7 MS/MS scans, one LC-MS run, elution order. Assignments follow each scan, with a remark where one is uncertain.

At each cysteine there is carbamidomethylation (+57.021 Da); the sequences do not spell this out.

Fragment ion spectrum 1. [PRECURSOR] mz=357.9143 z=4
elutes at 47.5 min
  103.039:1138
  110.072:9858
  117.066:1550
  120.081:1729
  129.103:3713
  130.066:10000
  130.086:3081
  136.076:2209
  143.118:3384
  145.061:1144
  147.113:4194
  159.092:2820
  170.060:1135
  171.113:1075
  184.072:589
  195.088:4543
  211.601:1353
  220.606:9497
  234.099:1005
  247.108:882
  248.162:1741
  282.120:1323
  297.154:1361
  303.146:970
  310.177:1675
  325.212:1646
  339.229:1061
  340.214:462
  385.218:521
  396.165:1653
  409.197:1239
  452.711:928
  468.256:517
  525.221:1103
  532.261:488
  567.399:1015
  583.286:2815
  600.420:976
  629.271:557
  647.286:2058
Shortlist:
#1 HGSWGSGLDM(+15.99)HTK (99%)
Mass error: +2.0 ppm | Cleavages seen: 9 of 12 | Precursor neutral mass: 1427.628 Da
Fragment ions:
147.113,y1 +K
248.162,y2 +T
385.218,y3 +H
532.261,y4 +M(+15.99)
647.286,y5 +D
409.197,y7++ +GL
452.711,y8++ +S
195.088,b2 +HG
282.120,b3 +S
525.221,b5 +WG
129.103,y1-H2O
130.086,y1-NH3
468.256,y4-CH4SO
583.286,y5-CH4SO
629.271,y5-H2O
110.072,immonium H
159.092,immonium W

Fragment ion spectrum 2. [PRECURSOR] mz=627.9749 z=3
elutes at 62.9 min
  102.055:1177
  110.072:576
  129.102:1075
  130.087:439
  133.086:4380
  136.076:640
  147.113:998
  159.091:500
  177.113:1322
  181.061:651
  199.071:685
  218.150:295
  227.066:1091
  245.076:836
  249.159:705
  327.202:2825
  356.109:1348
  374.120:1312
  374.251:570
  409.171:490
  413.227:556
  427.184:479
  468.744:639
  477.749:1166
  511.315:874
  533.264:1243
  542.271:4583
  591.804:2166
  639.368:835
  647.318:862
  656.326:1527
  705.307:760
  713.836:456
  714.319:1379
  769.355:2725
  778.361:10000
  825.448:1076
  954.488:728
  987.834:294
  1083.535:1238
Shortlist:
#1 (+42.01)-RKEDEVEEWQHRAK (90%)
Mass error: -5.3 ppm | Cleavages seen: 12 of 13 | Precursor neutral mass: 1880.903 Da
Fragment ions:
147.113,y1 +K
218.150,y2 +A
374.251,y3 +R
511.315,y4 +H
639.368,y5 +Q
825.448,y6 +W
413.227,y6++
954.488,y7 +E
477.749,y7++
1083.535,y8 +E
542.271,y8++
591.804,y9++ +V
656.326,y10++ +E
713.836,y11++ +D
778.361,y12++ +E
129.102,y1-H2O
130.087,y1-NH3
468.744,y7-H2O++
533.264,y8-H2O++
647.318,y10-H2O++
769.355,y12-H2O++
227.066,int(ED-H2O)
245.076,int(ED)
356.109,int(EDE-H2O)
374.120,int(EDE)
102.055,immonium E
110.072,immonium H
159.091,immonium W

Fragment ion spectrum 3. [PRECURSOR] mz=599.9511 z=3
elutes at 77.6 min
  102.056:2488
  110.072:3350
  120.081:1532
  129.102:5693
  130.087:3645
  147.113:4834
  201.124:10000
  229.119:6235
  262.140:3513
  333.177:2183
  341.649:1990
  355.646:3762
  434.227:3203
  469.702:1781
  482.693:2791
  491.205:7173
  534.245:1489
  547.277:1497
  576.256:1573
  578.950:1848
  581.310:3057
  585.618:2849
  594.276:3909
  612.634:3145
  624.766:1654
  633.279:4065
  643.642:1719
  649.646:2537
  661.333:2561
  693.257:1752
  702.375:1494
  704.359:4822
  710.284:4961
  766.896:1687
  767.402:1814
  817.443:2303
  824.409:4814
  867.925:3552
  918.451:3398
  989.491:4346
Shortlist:
#1 (+43.01)-DEERHVGDLGNVTADK (99%)
Mass error: +1.4 ppm | Cleavages seen: 11 of 15 | Precursor neutral mass: 1796.831 Da
Fragment ions:
147.113,y1 +K
262.140,y2 +D
333.177,y3 +A
434.227,y4 +T
704.359,y7 +GNV
817.443,y8 +L
989.491,y10 +GD
547.277,y15+++
710.284,b5
355.646,b5++
491.205,b8++ +VGD
576.256,b10++ +LG
633.279,b11++ +N
129.102,y1-H2O
130.087,y1-NH3
693.257,b5-NH3
482.693,b8-NH3++
624.766,b11-NH3++
594.276,prec-NH3+++
201.124,int(VT)
229.119,int(DL)
102.056,immonium E
110.072,immonium H

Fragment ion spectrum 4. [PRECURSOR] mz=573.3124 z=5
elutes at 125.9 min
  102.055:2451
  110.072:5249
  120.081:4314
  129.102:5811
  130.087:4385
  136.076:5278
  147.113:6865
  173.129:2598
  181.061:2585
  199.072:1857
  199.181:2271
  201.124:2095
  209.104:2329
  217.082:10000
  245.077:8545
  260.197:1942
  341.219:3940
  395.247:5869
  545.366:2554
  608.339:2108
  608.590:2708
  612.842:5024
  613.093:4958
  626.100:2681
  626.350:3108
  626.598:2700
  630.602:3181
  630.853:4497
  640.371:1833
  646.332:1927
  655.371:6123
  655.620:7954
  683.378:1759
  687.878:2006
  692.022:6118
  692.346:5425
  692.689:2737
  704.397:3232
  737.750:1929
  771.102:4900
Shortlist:
#1 DEVAHTVTESRVLQNTRHPFLTALK (90%)
Mass error: +3.8 ppm | Cleavages seen: 8 of 24 | Precursor neutral mass: 2861.526 Da
Fragment ions:
147.113,y1 +K
260.197,y2 +L
545.366,y5 +LTA
395.247,y7++ +PF
704.397,y18+++
771.102,y20+++ +TV
245.077,b2 +DE
646.332,b17+++
692.022,b18+++ +H
129.102,y1-H2O
130.087,y1-NH3
640.371,y11-H2O++
217.082,a2
173.129,int(TV-CO)
201.124,int(TV)
209.104,int(AH)
341.219,int(VLQ)
102.055,immonium E
110.072,immonium H
120.081,immonium F

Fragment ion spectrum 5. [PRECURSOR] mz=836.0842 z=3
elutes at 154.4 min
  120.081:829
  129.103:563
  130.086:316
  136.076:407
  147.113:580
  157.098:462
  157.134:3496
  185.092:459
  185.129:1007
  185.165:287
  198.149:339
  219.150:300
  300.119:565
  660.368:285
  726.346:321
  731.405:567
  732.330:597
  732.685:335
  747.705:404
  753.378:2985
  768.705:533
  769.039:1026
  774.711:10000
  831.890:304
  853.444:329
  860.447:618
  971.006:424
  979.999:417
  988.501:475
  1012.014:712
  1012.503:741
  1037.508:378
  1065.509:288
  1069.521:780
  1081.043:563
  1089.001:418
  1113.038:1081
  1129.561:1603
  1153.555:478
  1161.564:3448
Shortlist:
#1 AIPSDGNFAM(+15.99)RASALQEALERDK (90%)
Mass error: +1.0 ppm | Cleavages seen: 9 of 22 | Precursor neutral mass: 2505.231 Da
Fragment ions:
147.113,y1 +K
660.368,y5
731.405,y6 +A
860.447,y7 +E
988.501,y8 +Q
1012.014,y18++
1069.521,y19++ +D
1113.038,y20++ +S
1161.564,y21++ +P
774.711,y21+++
185.129,b2 +AI
129.103,y1-H2O
130.086,y1-NH3
1081.043,y20-CH4SO++
1129.561,y21-CH4SO++
157.134,a2
300.119,int(PSD)
120.081,immonium F

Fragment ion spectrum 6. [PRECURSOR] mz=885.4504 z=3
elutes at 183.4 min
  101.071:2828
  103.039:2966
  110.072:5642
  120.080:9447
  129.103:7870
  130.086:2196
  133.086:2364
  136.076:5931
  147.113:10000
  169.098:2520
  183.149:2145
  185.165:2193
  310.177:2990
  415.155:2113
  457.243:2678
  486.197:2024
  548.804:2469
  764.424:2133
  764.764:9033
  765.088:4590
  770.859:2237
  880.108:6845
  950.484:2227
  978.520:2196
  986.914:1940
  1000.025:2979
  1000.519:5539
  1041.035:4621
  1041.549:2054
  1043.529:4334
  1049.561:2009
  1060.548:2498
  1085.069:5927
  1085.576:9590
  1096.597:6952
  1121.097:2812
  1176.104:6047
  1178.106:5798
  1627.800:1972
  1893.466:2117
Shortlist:
#1 NGQN(+0.98)AAVVHRFESFPAGSTLIFYK (70%)
#2 N(+0.98)GQNAAVVHRFESFPAGSTLIFYK (15%)
Same sequence; the site is what is uncertain.
Precursor neutral mass: 2653.329 Da
Fragment ions for the leading candidate:
147.113,y1 +K
310.177,y2 +Y
457.243,y3 +F
1096.597,y10
548.804,y10++
950.484,y16++
1000.025,y17++ +V
1049.561,y18++ +V
1085.069,y19++ +A
1178.106,y21++ +N(+0.98)A
415.155,b4
486.197,b5 +A
129.103,y1-H2O
130.086,y1-NH3
1041.035,y18-NH3++
770.859,b14-H2O++
169.098,int(PA)
101.071,immonium Q
110.072,immonium H
120.080,immonium F
136.076,immonium Y
1000.519,y17++ M+1
1085.576,y19++ M+1

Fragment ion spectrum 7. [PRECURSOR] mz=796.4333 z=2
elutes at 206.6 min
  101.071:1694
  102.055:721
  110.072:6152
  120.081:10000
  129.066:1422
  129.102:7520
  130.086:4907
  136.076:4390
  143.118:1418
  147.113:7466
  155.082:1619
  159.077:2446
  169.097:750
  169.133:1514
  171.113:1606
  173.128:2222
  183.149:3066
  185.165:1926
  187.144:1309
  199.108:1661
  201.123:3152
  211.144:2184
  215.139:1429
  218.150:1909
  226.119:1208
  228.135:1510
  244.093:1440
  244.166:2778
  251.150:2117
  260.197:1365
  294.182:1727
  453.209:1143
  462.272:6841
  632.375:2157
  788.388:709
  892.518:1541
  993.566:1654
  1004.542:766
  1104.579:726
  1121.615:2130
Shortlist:
#1 GAN(+0.98)AGVQTFLGIPFAK (90%)
Mass error: +7.2 ppm | Cleavages seen: 6 of 15 | Precursor neutral mass: 1590.852 Da
Fragment ions:
147.113,y1 +K
218.150,y2 +A
462.272,y4 +PF
632.375,y6 +GI
129.066,b2 +GA
244.093,b3 +N(+0.98)
129.102,y1-H2O
130.086,y1-NH3
201.123,y2-NH3
453.209,b6-H2O
101.071,a2
143.118,int(LG-CO)
171.113,int(LG)
183.149,int(IP-CO)
211.144,int(IP)
228.135,int(VQ)
120.081,immonium F

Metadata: The sample is from Homo sapiens. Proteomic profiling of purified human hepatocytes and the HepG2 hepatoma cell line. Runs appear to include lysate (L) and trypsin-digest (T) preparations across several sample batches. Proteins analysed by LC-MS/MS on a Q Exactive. The sample: method: Q Exactive, LC-MS/MS. Enzyme: trypsin. Ions fragmented via HCD.